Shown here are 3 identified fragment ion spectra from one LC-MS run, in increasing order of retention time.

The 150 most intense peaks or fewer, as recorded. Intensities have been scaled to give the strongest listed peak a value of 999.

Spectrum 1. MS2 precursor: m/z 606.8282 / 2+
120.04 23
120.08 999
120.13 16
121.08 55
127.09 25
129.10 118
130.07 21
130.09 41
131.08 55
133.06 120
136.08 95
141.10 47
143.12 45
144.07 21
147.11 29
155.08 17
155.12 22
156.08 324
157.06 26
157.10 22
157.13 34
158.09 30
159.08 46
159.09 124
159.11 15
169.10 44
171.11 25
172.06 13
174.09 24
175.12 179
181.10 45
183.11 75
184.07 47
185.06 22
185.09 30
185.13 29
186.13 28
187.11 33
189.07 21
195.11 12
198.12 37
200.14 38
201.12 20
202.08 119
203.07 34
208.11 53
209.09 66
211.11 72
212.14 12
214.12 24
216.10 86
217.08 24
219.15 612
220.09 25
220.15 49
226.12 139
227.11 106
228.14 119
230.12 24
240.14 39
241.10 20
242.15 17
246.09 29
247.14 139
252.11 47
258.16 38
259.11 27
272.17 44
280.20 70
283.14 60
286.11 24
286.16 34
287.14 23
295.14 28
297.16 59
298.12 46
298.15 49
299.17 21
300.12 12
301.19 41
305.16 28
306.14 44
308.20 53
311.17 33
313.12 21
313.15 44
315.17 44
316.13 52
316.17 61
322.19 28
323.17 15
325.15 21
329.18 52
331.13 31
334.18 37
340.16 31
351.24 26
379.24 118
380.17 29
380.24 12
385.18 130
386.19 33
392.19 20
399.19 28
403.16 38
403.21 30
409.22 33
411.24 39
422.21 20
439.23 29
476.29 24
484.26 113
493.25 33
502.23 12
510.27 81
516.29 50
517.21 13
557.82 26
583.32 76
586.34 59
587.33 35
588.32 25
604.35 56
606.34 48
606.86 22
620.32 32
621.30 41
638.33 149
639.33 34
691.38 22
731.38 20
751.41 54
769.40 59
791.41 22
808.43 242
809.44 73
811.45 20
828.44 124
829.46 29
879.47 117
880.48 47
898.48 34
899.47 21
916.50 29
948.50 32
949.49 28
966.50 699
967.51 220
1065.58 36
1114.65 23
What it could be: {"FVSAGIQTSFR": "90%"}
Monoisotopic mass: 1211.6299 Da
Explained intensity: 49%
Marked peaks: 175.12 y1, 322.19 y2, 409.22 y3, 510.27 y4, 638.33 y5, 751.41 y6, 808.43 y7, 879.47 y8, 966.50 y9, 1065.58 y10, 247.14 b2, 334.18 b3, 158.09 y1-NH3, 305.16 y2-NH3, 392.19 y3-NH3, 620.32 y5-H2O, 621.30 y5-NH3, 791.41 y7-NH3, 948.50 y9-H2O, 316.17 b3-H2O, 219.15 a2, 131.08 int. SA-CO, 143.12 int. GI-CO, 159.08 int. SA, 159.11 int. VS-CO, 169.10 int. VS-H2O, 171.11 int. GI, 187.11 int. VS, 216.10 int. SAG, 230.12 int. QT, 242.15 int. IQ, 299.17 int. GIQ, 315.17 int. VSAG, 329.18 int. SAGI, 120.08 imm. F, 121.08 imm. F isotope, 220.15 a2 isotope, 639.33 y5 isotope, 809.44 y7 isotope, 880.48 y8 isotope, 967.51 y9 isotope

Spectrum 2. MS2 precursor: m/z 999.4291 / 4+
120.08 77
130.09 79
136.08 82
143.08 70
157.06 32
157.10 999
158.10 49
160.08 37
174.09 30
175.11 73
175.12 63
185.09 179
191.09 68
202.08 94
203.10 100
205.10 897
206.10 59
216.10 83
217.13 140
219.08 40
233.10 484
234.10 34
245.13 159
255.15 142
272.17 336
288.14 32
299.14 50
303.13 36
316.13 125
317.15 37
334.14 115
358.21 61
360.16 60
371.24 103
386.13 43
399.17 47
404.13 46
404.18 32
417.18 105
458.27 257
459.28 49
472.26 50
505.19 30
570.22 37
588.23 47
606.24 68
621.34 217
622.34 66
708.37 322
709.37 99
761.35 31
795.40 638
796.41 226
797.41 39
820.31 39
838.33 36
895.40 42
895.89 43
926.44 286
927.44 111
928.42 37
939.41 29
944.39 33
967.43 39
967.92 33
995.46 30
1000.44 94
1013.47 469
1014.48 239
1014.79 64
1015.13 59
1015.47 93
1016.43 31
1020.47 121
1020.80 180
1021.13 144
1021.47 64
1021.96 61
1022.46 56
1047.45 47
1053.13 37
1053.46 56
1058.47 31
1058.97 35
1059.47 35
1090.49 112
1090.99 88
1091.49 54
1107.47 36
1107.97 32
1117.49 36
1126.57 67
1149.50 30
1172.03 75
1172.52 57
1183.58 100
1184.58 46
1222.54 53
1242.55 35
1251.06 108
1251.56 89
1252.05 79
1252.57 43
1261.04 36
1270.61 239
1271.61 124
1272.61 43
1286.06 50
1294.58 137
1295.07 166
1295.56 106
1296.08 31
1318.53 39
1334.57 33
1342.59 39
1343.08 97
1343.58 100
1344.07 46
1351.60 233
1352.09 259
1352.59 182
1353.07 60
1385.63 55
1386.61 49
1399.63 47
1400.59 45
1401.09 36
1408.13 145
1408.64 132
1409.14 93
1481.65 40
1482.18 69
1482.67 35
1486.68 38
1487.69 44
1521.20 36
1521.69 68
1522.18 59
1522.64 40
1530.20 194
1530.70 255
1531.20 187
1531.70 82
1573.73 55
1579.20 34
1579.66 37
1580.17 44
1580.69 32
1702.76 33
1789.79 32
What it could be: {"TMTTNSSDPFLNSGTYHS[Phospho]RDESTDSGLSMSSYSVPR": "85%", "TMTTNSSDPFLNSGTYHSRDES[Phospho]TDSGLSMSSYSVPR": "5%"}
Monoisotopic mass: 3993.6670 Da
Explained intensity: 72%
Marked peaks, assuming the first: 175.12 y1, 272.17 y2, 371.24 y3, 458.27 y4, 621.34 y5, 708.37 y6, 795.40 y7, 926.44 y8, 1013.47 y9, 1126.57 y10, 1183.58 y11, 1270.61 y12, 1385.63 y13, 1486.68 y14, 1573.73 y15, 1702.76 y16, 1400.59 y25++, 1579.20 y28++, 1053.13 y28+++, 1149.50 y31+++, 233.10 b2, 334.14 b3, 838.33 b8, 255.15 y2-NH3, 995.46 y9-H2O, 1090.49 y20-H3PO4++, 1172.03 y21-H3PO4++, 1222.54 y22-H3PO4++, 1251.06 y23-H3PO4++, 1294.58 y24-H3PO4++, 1334.57 y24-H2O++, 1351.60 y25-H3PO4++, 1408.13 y26-H3PO4++, 1481.65 y27-H3PO4++, 1530.20 y28-H3PO4++, 316.13 b3-H2O, 417.18 b4-H2O, 820.31 b8-H2O, 205.10 a2, 174.09 int. NS-CO, 175.11 int. TT-CO, 185.09 int. TT-H2O, 191.09 int. SM-CO, 202.08 int. NS, 203.10 int. TT, 216.10 int. TN, 217.13 int. PF-CO, 219.08 int. SM, 245.13 int. PF, 299.14 int. TTN-H2O, 303.13 int. TNS, 317.15 int. TTN, 358.21 int. PFL, 360.16 int. DPF, 404.18 int. TTNS, 472.26 int. PFLN, 120.08 imm. F, 136.08 imm. Y, 206.10 a2 isotope, 234.10 b2 isotope, 459.28 y4 isotope, 622.34 y5 isotope, 709.37 y6 isotope, 796.41 y7 isotope, 797.41 y7 2nd isotope, 927.44 y8 isotope, 1014.48 y9 isotope, 1090.99 y20-H3PO4++ isotope, 1091.49 y20-H3PO4++ 2nd isotope, 1184.58 y11 isotope, 1251.56 y23-H3PO4++ isotope, 1252.05 y23-H3PO4++ 2nd isotope, 1271.61 y12 isotope, 1272.61 y12 2nd isotope, 1295.07 y24-H3PO4++ isotope, 1295.56 y24-H3PO4++ 2nd isotope, 1296.08 y24-H3PO4++ 3rd isotope, 1352.09 y25-H3PO4++ isotope, 1352.59 y25-H3PO4++ 2nd isotope, 1401.09 y25++ isotope, 1408.64 y26-H3PO4++ isotope, 1409.14 y26-H3PO4++ 2nd isotope, 1487.69 y14 isotope, 1530.70 y28-H3PO4++ isotope, 1531.20 y28-H3PO4++ 2nd isotope, 1531.70 y28-H3PO4++ 3rd isotope

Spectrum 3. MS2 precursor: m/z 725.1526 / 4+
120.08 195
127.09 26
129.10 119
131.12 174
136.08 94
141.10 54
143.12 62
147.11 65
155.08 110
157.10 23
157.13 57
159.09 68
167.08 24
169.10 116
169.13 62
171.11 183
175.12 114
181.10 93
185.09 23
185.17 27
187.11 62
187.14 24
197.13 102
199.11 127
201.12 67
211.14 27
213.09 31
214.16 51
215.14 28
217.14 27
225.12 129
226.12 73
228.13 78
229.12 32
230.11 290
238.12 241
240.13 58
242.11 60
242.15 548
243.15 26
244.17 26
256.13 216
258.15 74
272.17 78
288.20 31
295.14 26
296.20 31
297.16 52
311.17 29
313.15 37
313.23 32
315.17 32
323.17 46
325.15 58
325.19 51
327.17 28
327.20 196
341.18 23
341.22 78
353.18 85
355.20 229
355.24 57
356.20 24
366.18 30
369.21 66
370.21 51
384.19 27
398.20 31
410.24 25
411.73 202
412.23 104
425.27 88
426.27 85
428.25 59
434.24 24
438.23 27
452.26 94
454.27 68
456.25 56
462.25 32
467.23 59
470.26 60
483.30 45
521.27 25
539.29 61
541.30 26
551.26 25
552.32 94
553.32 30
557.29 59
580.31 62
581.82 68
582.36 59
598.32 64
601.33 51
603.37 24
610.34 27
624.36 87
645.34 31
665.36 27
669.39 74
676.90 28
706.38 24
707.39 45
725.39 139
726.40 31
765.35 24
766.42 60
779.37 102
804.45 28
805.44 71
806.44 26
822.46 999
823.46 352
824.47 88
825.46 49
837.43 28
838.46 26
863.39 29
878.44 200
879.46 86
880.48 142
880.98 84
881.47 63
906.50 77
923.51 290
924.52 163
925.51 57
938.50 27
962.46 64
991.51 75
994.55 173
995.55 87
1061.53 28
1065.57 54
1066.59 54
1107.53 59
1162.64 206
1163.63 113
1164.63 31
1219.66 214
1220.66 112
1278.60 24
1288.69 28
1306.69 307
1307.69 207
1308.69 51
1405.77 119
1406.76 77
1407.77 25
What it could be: {"LQLGAVSPGTLTPTGVVSGPAATPTAQHLR": "99%"}
Monoisotopic mass: 2896.5771 Da
Explained intensity: 69%
Marked peaks: 175.12 y1, 288.20 y2, 425.27 y3, 624.36 y5, 822.46 y7, 411.73 y7++, 923.51 y8, 462.25 y8++, 994.55 y9, 1065.57 y10, 1162.64 y11, 581.82 y11++, 1219.66 y12, 610.34 y12++, 1306.69 y13, 1405.77 y14, 880.48 y18++, 1066.59 y22++, 242.15 b2, 355.24 b3, 483.30 b5, 582.36 b6, 669.39 b7, 707.39 y6-H2O, 804.45 y7-H2O, 601.33 y12-H2O++, 1288.69 y13-H2O, 645.34 y13-NH3++, 225.12 b2-NH3, 906.50 b10-H2O, 214.16 a2, 127.09 int. PG-CO, 129.10 int. GV-CO, 141.10 int. PA-CO, 143.12 int. LG-CO, 155.08 int. PG, 157.10 int. GV, 167.08 int. SP-H2O, 169.10 int. PA, 171.11 int. LG, 181.10 int. TP-H2O, 185.09 int. SP, 187.11 int. VS, 187.14 int. TL-CO, 197.13 int. TL-H2O, 199.11 int. TP, 215.14 int. TL, 226.12 int. GPA, 228.13 int. GAV, 238.12 int. PGT-H2O, 240.13 int. PAA, 242.11 int. SPG, 256.13 int. PGT, 258.15 int. AVS, 297.16 int. GPAA, 313.15 int. SGPA, 315.17 int. GAVS, 341.18 int. VSPG, 341.22 int. LGAV, 355.20 int. AVSP, 369.21 int. PGTL, 370.21 int. QLGA, 398.20 int. PTAQ, 438.23 int. PAATP, 454.27 int. PTGVV, 470.26 int. PGTLT, 539.29 int. PAATPT, 541.30 int. PTGVVS, 243.15 b2 isotope, 412.23 y7++ isotope, 823.46 y7 isotope, 824.47 y7 2nd isotope, 880.98 y18++ isotope, 881.47 y18++ 2nd isotope, 924.52 y8 isotope, 925.51 y8 2nd isotope, 995.55 y9 isotope, 1163.63 y11 isotope, 1164.63 y11 2nd isotope, 1220.66 y12 isotope, 1307.69 y13 isotope, 1308.69 y13 2nd isotope, 1406.76 y14 isotope, 1407.77 y14 2nd isotope

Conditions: Sampled organism(s): Homo sapiens. Proteins were proteolysed with trypsin. Measured on LTQ Orbitrap Elite (HCD).